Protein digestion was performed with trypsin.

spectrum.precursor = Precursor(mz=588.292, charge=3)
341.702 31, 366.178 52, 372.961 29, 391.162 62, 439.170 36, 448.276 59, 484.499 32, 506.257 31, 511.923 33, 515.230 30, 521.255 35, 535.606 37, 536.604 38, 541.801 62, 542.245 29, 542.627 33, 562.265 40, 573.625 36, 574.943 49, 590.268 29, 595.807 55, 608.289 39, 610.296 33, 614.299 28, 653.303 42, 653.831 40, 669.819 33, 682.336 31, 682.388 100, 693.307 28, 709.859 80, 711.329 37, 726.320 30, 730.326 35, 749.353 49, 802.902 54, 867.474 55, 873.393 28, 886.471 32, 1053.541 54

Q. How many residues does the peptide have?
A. Number of residues: 15.

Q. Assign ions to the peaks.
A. y4+ (448.28), y6+ +PH (682.39), y6++ (341.70), y8+ +GQ (867.47), y9+ +W (1053.54), y10++ +H (595.81), y12++ +LD (709.86), y13++ +W (802.90), y13+++ (535.61), b12-NH3++ (693.31), internal-LDH (366.18), internal-DHW (439.17)

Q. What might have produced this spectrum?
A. TGWLDHWGQPHSTIK, 99%